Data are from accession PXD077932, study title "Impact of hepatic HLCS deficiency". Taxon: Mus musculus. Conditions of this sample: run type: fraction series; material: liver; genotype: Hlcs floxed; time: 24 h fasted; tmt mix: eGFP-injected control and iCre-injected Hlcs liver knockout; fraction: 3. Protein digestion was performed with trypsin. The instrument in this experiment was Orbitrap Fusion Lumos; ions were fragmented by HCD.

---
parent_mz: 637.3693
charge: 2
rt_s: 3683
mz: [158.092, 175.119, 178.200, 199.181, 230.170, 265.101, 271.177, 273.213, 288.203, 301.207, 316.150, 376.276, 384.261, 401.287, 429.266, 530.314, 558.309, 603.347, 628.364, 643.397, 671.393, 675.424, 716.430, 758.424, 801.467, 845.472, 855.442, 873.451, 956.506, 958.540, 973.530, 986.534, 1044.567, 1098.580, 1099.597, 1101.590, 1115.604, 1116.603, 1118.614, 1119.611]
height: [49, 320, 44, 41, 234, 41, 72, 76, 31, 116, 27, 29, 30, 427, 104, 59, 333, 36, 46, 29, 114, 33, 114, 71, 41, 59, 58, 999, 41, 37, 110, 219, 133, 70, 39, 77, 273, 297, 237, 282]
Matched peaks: {"175.119": "y1 +R", "288.203": "y2 +L", "401.287": "y3 +L", "603.347": "y5 +SD", "716.430": "y6 +L", "845.472": "y7 +E", "973.530": "y8 +Q", "301.207": "b1 +(+229.16)-A", "429.266": "b2 +Q", "558.309": "b3 +E", "671.393": "b4 +L", "758.424": "b5 +S", "873.451": "b6 +D", "986.534": "b7 +L", "158.092": "y1-NH3", "271.177": "y2-NH3", "384.261": "y3-NH3", "956.506": "y8-NH3", "855.442": "b6-H2O", "273.213": "a1", "530.314": "a3", "643.397": "a4", "958.540": "a7", "628.364": "parent-H2O++", "316.150": "internal-LSD", "230.170": "cleaved tag"}
Putative IDs:
* (+229.16)-AQELSDLLR (confidence 0.99)
Modifications: a TMT 6/10/11-plex tag on the N-terminus
Elemental formula: C52[13C]4H97N14[15N]O18
Theoretical neutral mass: 1272.7241 Da
Matched intensity: 70%
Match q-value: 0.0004
Species: Mus musculus
Measured neutral mass: 1272.724 Da